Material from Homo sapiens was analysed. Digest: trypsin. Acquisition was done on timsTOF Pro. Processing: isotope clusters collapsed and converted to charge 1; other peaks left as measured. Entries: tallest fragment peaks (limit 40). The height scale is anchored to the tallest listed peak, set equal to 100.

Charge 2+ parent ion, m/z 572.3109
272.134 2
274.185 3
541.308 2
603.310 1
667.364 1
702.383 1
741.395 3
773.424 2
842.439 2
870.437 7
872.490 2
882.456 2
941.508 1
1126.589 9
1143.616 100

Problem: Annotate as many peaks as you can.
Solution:
- 274.19: y2
- 603.31: y5
- 702.38: y6
- 773.42: y7
- 872.49: y8
- 272.13: b2
- 541.31: b5
- 741.40: b7
- 870.44: b8
- 842.44: a8
- 1143.62: prec

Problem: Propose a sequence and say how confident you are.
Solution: RDVAVAEEVR - very strong, 99%

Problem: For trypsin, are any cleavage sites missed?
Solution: The count is 1, after R1.